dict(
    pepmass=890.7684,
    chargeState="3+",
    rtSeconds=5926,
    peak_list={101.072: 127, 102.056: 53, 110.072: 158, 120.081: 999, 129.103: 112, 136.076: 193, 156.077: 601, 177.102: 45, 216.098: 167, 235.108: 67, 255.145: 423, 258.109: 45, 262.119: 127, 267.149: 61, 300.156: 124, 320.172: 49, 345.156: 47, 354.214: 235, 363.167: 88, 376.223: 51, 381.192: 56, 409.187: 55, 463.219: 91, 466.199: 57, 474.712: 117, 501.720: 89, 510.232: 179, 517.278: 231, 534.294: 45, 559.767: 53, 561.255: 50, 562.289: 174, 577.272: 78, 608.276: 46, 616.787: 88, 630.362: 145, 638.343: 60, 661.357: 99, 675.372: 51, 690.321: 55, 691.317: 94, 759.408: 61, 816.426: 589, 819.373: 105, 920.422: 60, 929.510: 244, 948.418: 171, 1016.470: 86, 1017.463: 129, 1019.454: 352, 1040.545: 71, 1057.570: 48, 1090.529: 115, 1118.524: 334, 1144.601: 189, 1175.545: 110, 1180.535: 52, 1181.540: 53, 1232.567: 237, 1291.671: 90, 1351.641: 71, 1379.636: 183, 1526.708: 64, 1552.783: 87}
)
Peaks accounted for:
Q immonium	101.072
E immonium	102.056
H immonium	110.072
F immonium	120.081
Y immonium	136.076
y1	156.077
SQ internal	216.098
FS internal	235.108
y2	255.145
QE internal	258.109
GGF internal	262.119
EAV internal	300.156
b2	320.172
FSQ-18 internal	345.156
y3	354.214
FSQ internal	363.167
LYV internal	376.223
GGFF internal	409.187
GELY internal	463.219
b7-17^2	466.199
b7^2	474.712
b8-17^2	501.720
b8^2	510.232
y4	517.278
b9^2	559.767
b4	577.272
b11-17^2	608.276
b11^2	616.787
y5	630.362
b12^2	690.321
b5	691.317
y6	759.408
y7	816.426
b6	819.373
a7	920.422
y8	929.510
b7	948.418
b8	1019.454
y9-17	1040.545
y9	1057.570
a9	1090.529
b9	1118.524
y10	1144.601
b10	1175.545
b11	1232.567
y11	1291.671
a12	1351.641
b12	1379.636
b13	1526.708
y14	1552.783
Top hit: YRQENQEAVGGFFSQIGELYVVH
Confidence in the match: firm, 99%
Mass error: -1.5 ppm | Backbone bonds with an ion: 20 of 22 | Source protein: Protein NipSnap homolog 1 (NIPSNAP1, Q9BPW8) | Taxon: Homo sapiens | Precursor neutral mass: 2669.283 Da | Residues whose order the peaks leave open: Y1-R2, Q3-E4

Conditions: Origin (species): Homo sapiens. Conditions of this sample: material: bladder tissue; method: LC-MS/MS, Q Exactive HF. Fragmentation by HCD.